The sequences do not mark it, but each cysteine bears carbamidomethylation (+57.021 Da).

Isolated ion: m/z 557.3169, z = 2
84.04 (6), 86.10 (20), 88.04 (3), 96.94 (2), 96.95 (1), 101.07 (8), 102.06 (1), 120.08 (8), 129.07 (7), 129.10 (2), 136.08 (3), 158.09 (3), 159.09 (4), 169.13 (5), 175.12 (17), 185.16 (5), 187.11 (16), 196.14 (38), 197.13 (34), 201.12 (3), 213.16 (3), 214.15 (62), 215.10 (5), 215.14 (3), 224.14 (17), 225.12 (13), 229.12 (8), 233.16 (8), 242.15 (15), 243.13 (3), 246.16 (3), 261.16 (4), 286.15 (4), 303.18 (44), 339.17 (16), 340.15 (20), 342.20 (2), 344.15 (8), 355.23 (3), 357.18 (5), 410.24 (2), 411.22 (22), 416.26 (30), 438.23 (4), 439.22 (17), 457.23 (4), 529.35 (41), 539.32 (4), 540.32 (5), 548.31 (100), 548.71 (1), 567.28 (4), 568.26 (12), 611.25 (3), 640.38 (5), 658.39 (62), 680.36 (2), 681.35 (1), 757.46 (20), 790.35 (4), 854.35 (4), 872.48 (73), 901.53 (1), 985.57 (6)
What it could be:
1) QIDVELIGAR (confidence 0.99)
Modified residues: none
Monoisotopic mass: 1112.6190 Da
Precursor mass error: +0.2 ppm
Bond coverage: 9 of 9
Stretches of unproven order: none
Peak assignments: 84.04 [E-H2O immonium], 86.10 [L/I immonium], 88.04 [D immonium], 101.07 [a1], 102.06 [E immonium], 129.07 [internal GA], 158.09 [y1-NH3], 175.12 [y1], 187.11 [internal DV-CO], 201.12 [internal ID-CO], 214.15 [a2], 215.10 [internal DV], 215.14 [internal EL-CO], 224.14 [b2-H2O], 225.12 [b2-NH3], 229.12 [internal ID], 242.15 [b2], 243.13 [internal EL], 246.16 [y2], 286.15 [y3-NH3], 303.18 [y3], 339.17 [b3-H2O], 340.15 [b3-NH3], 342.20 [internal VEL], 344.15 [internal DVE], 355.23 [internal LIGA], 357.18 [b3], 416.26 [y4], 438.23 [b4-H2O], 439.22 [b4-NH3], 457.23 [internal IDVE], 529.35 [y5], 548.31 [precursor-H2O++], 567.28 [b5-H2O], 568.26 [b5-NH3], 640.38 [y6-H2O], 658.39 [y6], 680.36 [b6-H2O], 681.35 [b6-NH3], 757.46 [y7], 872.48 [y8], 985.57 [y9]

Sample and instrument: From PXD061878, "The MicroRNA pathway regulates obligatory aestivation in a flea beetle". Material from Psylliodes chrysocephalus was analysed. The sample: material: whole body, adult females (pool of 4). Protease: trypsin. The instrument in this experiment was Q Exactive; ions were fragmented by HCD.